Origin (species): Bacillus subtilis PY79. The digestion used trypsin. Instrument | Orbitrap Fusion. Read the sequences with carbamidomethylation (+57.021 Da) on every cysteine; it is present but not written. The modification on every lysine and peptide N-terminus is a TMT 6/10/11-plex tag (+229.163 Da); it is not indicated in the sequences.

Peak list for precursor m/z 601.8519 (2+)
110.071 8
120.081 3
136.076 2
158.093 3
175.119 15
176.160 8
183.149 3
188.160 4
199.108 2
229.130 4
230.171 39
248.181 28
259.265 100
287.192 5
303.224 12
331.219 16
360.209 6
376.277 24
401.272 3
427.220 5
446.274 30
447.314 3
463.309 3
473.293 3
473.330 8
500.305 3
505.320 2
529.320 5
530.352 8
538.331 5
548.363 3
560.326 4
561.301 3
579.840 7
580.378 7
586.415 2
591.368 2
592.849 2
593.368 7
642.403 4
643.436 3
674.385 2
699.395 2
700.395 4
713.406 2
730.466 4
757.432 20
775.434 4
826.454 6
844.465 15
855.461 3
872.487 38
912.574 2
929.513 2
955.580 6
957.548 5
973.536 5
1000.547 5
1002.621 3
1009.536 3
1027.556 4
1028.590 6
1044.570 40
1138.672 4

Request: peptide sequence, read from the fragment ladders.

Precursor at m/z 601.8519 and 2+, hence neutral mass 1201.689 Da.

y series | from C-terminus | start H2O + H+ (19.018):
y1 175.119: +156.101 = R
y 446.274: +271.155 = an unread stretch
y 561.301: +115.027 = D
y 674.385: +113.084 = L/I
y 775.434: +101.049 = T
y 872.487: +97.053 = P
Interval from the last y ion to the full peptide (MH+): 330.21 = T with the terminal +229.16

b ladder, starting at 1.007 for a proton, read from the N-terminus:
b1 331.219: +330.212 = T with the terminal +229.16
b3 529.320: +198.101 = a gap that may be P + T (this step gives no order)
b4 642.403: +113.083 = L/I
b5 757.432: +115.029 = D
b6 844.465: +87.033 = S
b7 957.548: +113.083 = L/I
b8 1028.590: +71.042 = A
End of the b ladder to MH+ - H2O: 156.10 = R

Peptide matched to the spectrum: TPTLDSLAR, computed mass 1201.687 Da. The mass differences alone cannot distinguish L from I.

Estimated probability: 99%
Peak annotations: 158.093 (y1-NH3) | 175.119 (y1) | 229.130 (y2-NH3) | 230.171 (intact tag) | 303.224 (a1) | 331.219 (b1) | 427.220 (internal PTLD) | 446.274 (y4) | 529.320 (b3) | 561.301 (y5) | 592.849 (precursor-H2O++) | 642.403 (b4) | 674.385 (y6) | 757.432 (b5) | 775.434 (y7) | 826.454 (b6-H2O) | 844.465 (b6) | 855.461 (y8-NH3) | 872.487 (y8) | 957.548 (b7) | 1028.590 (b8)